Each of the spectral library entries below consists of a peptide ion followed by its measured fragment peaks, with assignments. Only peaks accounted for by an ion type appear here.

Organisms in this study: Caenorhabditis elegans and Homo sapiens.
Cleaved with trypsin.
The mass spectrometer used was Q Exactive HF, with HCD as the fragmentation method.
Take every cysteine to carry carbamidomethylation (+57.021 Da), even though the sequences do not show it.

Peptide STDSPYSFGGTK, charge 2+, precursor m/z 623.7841
mass: 120.081 | rel: 40 | label: F immonium
mass: 129.103 | rel: 90 | label: y1-H2O+
mass: 130.087 | rel: 42 | label: y1-NH3+
mass: 136.076 | rel: 37 | label: Y immonium
mass: 147.113 | rel: 100 | label: y1+
mass: 161.092 | rel: 74 | label: a2+
mass: 171.077 | rel: 66 | label: b2-H2O+
mass: 189.087 | rel: 75 | label: b2+
mass: 216.098 | rel: 15 | label: internal GGT
mass: 248.161 | rel: 22 | label: y2+
mass: 286.105 | rel: 51 | label: b3-H2O+
mass: 304.114 | rel: 25 | label: b3+
mass: 362.205 | rel: 38 | label: y4+
mass: 373.135 | rel: 15 | label: b4-H2O+
mass: 428.714 | rel: 30 | label: y8++
mass: 509.271 | rel: 26 | label: y5+
mass: 596.307 | rel: 58 | label: y6+
mass: 759.372 | rel: 30 | label: y7+
mass: 856.422 | rel: 91 | label: y8+
mass: 943.454 | rel: 26 | label: y9+
mass: 1058.480 | rel: 38 | label: y10+
Probability: 99%

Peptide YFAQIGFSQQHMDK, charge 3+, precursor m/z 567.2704
mass: 120.081 | rel: 61 | label: F immonium
mass: 129.103 | rel: 13 | label: y1-H2O+
mass: 130.087 | rel: 12 | label: y1-NH3+
mass: 136.076 | rel: 100 | label: Y immonium
mass: 147.113 | rel: 16 | label: y1+
mass: 171.113 | rel: 2 | label: internal IG
mass: 172.108 | rel: 2 | label: internal AQ-CO
mass: 177.102 | rel: 10 | label: internal GF-CO
mass: 191.118 | rel: 5 | label: internal FA-CO
mass: 198.088 | rel: 4 | label: internal SQ-H2O
mass: 200.103 | rel: 43 | label: internal AQ
mass: 205.098 | rel: 4 | label: internal GF
mass: 214.154 | rel: 7 | label: internal QI-CO
mass: 216.099 | rel: 3 | label: internal SQ
mass: 219.114 | rel: 6 | label: internal FA
mass: 242.150 | rel: 3 | label: internal QI
mass: 262.141 | rel: 10 | label: y2+
mass: 269.107 | rel: 5 | label: internal HM
mass: 283.144 | rel: 58 | label: a2+
mass: 311.139 | rel: 16 | label: b2+
mass: 347.170 | rel: 7 | label: internal FAQ
mass: 375.171 | rel: 7 | label: y3-H2O+
mass: 382.177 | rel: 4 | label: b3+
mass: 384.135 | rel: 3 | label: internal HMD
mass: 393.183 | rel: 7 | label: y3+
mass: 437.205 | rel: 6 | label: y7++
mass: 510.236 | rel: 2 | label: b4+
mass: 510.732 | rel: 3 | label: y8++
mass: 512.228 | rel: 2 | label: y4-H2O+
mass: 530.240 | rel: 14 | label: y4+
mass: 539.244 | rel: 7 | label: y9++
mass: 595.790 | rel: 4 | label: y10++
mass: 640.282 | rel: 4 | label: y5-H2O+
mass: 641.273 | rel: 4 | label: y5-NH3+
mass: 650.806 | rel: 3 | label: y11-H2O++
mass: 658.293 | rel: 4 | label: y5+
mass: 769.325 | rel: 4 | label: y6-NH3+
mass: 786.360 | rel: 2 | label: y6+
mass: 856.359 | rel: 3 | label: y7-NH3+
mass: 873.393 | rel: 15 | label: y7+
mass: 1020.460 | rel: 3 | label: y8+
mass: 1077.478 | rel: 20 | label: y9+
mass: 1190.559 | rel: 9 | label: y10+
Probability: 99%

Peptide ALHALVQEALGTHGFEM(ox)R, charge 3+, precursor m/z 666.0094
mass: 157.134 | rel: 28 | label: a2+
mass: 175.120 | rel: 31 | label: y1+
mass: 185.129 | rel: 29 | label: b2+
mass: 258.157 | rel: 21 | label: y2-CH4SO+
mass: 304.177 | rel: 50 | label: b3-H2O+
mass: 322.153 | rel: 13 | label: y2+
mass: 322.188 | rel: 100 | label: b3+
mass: 329.146 | rel: 16 | label: internal QEA
mass: 357.178 | rel: 9 | label: internal VQE
mass: 364.677 | rel: 20 | label: y6-CH4SO++
mass: 365.230 | rel: 10 | label: a4+
mass: 393.224 | rel: 48 | label: b4+
mass: 396.678 | rel: 19 | label: y6++
mass: 421.256 | rel: 13 | label: internal HALV
mass: 428.213 | rel: 9 | label: internal VQEA
mass: 431.743 | rel: 9 | label: b8++
mass: 475.713 | rel: 8 | label: y8++
mass: 506.309 | rel: 22 | label: b5+
mass: 534.267 | rel: 10 | label: y4-CH4SO+
mass: 591.289 | rel: 50 | label: y5-CH4SO+
mass: 604.635 | rel: 14 | label: y16+++
mass: 605.376 | rel: 15 | label: b6+
mass: 655.290 | rel: 38 | label: y5+
mass: 696.326 | rel: 8 | label: y12++
mass: 728.349 | rel: 28 | label: y6-CH4SO+
mass: 770.397 | rel: 13 | label: y14-CH4SO++
mass: 792.346 | rel: 14 | label: y6+
mass: 802.397 | rel: 8 | label: y14++
mass: 829.397 | rel: 17 | label: y15-NH3++
mass: 837.916 | rel: 11 | label: y15++
mass: 862.472 | rel: 15 | label: b8+
mass: 886.421 | rel: 51 | label: y8-CH4SO+
mass: 893.395 | rel: 8 | label: y7+
mass: 933.516 | rel: 11 | label: b9+
mass: 950.408 | rel: 24 | label: y8+
mass: 1063.497 | rel: 9 | label: y9+
mass: 1134.536 | rel: 9 | label: y10+
mass: 1327.647 | rel: 11 | label: y12-CH4SO+
Probability: 99%

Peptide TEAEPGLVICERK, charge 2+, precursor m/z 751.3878
mass: 129.102 | rel: 19 | label: y1-H2O+
mass: 130.086 | rel: 10 | label: y1-NH3+
mass: 143.117 | rel: 7 | label: internal GL-CO
mass: 147.113 | rel: 15 | label: y1+
mass: 155.081 | rel: 11 | label: internal PG
mass: 171.112 | rel: 6 | label: internal GL
mass: 173.092 | rel: 8 | label: internal EA-CO
mass: 183.076 | rel: 3 | label: internal EA-H2O
mass: 201.087 | rel: 22 | label: internal EA
mass: 203.103 | rel: 28 | label: a2+
mass: 213.087 | rel: 7 | label: b2-H2O+
mass: 231.097 | rel: 70 | label: b2+
mass: 268.165 | rel: 9 | label: internal PGL
mass: 284.123 | rel: 7 | label: b3-H2O+
mass: 298.140 | rel: 5 | label: internal AEP
mass: 302.134 | rel: 54 | label: b3+
mass: 367.233 | rel: 5 | label: internal PGLV
mass: 403.184 | rel: 7 | label: a4+
mass: 431.176 | rel: 11 | label: b4+
mass: 527.295 | rel: 3 | label: y9-H2O++
mass: 536.303 | rel: 52 | label: y9++
mass: 591.821 | rel: 7 | label: y10-H2O++
mass: 592.294 | rel: 9 | label: y4+
mass: 705.371 | rel: 14 | label: y5+
mass: 804.444 | rel: 15 | label: y6+
mass: 917.516 | rel: 5 | label: y7+
mass: 1054.567 | rel: 8 | label: y9-NH3+
mass: 1071.598 | rel: 100 | label: y9+
mass: 1200.629 | rel: 8 | label: y10+
mass: 1271.672 | rel: 14 | label: y11+
Probability: 99%